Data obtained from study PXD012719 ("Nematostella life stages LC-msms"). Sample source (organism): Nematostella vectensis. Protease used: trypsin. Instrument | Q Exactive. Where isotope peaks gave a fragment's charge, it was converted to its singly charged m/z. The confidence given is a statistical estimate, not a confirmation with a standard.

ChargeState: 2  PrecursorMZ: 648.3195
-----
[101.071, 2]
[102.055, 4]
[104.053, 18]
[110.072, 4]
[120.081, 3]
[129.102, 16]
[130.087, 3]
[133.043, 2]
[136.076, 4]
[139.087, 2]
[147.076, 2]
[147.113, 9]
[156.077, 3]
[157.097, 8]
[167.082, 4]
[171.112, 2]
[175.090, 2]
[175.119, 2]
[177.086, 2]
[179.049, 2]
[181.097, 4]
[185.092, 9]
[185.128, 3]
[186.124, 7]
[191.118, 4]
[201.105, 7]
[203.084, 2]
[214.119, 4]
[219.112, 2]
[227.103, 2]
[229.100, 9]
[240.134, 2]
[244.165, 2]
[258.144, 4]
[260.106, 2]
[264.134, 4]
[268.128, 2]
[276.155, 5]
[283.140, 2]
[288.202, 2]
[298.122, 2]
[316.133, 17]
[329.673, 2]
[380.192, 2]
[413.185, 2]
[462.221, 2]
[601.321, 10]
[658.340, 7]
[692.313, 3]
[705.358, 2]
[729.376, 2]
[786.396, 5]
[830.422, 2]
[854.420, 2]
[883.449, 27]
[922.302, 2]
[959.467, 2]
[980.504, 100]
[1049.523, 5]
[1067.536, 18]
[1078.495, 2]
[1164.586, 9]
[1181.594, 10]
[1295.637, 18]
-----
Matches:
* MPSPPGQPVEEK: almost certain
PTMs: none | Share of listed intensity explained: 75% | Cleavages seen: 9 of 11 | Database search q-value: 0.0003 | Protein match: Uncharacterized protein (NEMVEDRAFT_v1g243056, A7S5T0) | Protein positions: 152-163 | Protein's organism: Nematostella vectensis
Fragment matches:
y1 147.11
y2 276.16
y5 601.32
y6 729.38
y7 786.40
y8 883.45
y9 980.50
y10 1067.54
y11 1164.59
b2 229.10
b3 316.13
b4 413.19
y1-H2O 129.10
y1-NH3 130.09
y2-H2O 258.14
y10-H2O 1049.52
b3-H2O 298.12
a2 201.11
parent 1295.64
int. PS-CO 157.10
int. PS-H2O 167.08
int. PS 185.09
int. PGQ 283.14
int. PPGQ 380.19
immonium Q 101.07
immonium E 102.06
immonium M 104.05